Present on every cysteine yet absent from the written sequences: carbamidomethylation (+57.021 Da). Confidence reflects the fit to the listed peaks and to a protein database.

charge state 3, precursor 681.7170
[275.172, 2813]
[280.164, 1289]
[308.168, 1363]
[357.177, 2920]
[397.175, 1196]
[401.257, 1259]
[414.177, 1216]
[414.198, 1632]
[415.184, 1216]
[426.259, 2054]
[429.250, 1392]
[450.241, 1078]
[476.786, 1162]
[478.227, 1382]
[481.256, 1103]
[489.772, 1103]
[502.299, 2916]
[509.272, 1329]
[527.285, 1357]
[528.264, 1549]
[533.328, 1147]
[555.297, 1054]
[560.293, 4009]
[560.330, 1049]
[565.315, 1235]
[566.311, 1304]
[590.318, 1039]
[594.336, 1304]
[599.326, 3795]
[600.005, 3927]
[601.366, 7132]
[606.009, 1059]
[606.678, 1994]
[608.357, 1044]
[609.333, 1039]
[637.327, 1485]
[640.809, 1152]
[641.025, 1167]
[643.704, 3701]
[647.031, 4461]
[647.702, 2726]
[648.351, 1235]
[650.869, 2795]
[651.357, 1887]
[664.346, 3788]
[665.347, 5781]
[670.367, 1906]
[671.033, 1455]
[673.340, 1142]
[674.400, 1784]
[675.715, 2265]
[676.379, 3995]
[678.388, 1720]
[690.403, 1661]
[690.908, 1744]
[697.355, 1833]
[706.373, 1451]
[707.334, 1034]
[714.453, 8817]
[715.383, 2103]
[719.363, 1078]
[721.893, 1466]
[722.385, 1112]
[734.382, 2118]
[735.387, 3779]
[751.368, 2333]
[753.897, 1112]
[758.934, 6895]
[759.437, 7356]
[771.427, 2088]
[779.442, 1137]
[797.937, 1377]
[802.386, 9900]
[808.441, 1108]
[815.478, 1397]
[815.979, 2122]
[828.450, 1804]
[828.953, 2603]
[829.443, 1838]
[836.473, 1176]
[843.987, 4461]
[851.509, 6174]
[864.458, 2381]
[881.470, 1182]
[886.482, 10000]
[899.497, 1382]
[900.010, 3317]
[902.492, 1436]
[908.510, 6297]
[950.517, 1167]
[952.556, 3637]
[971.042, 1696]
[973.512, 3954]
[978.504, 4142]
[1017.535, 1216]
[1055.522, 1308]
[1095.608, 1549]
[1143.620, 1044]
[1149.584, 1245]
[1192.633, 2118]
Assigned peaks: 275.172 (y3) | 502.299 (y5) | 601.366 (y6) | 714.453 (y7) | 851.509 (y8) | 426.259 (y8^2) | 952.556 (y9) | 476.786 (y9^2) | 533.328 (y10^2) | 690.403 (y13^2) | 758.934 (y14^2) | 815.478 (y15^2) | 843.987 (y16^2) | 908.510 (y17^2) | 606.009 (y17^3) | 643.704 (y18^3) | 357.177 (b3) | 414.198 (b4) | 527.285 (b5) | 664.346 (b6) | 751.368 (b7) | 864.458 (b8) | 978.504 (b9) | 1192.633 (b11) | 665.347 (b12^2) | 721.893 (b13^2) | 771.427 (b14^2) | 828.450 (b15^2) | 899.497 (y17-H2O^2) | 397.175 (b4-NH3) | 509.272 (b5-H2O) | 675.715 (parent-H2O^3) | 690.908 (y13^2 M+1) | 759.437 (y14^2 M+1) | 815.979 (y15^2 M+1) | 828.953 (b15^2 M+1)
Putative peptide: NLT(+27.99)GLHSLNITHIVNLAGK (very likely)
Monoisotopic mass: 2042.1273 Da | Bonds covered: 16 of 18 | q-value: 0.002

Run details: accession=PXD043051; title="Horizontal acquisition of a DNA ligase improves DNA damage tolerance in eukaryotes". Origin (species): Adineta vaga. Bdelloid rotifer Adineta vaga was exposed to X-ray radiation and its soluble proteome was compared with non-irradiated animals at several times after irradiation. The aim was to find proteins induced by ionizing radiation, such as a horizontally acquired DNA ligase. Sample details: material: whole animal soluble protein extract. The digesting enzyme was trypsin. These spectra were measured on timsTOF Pro.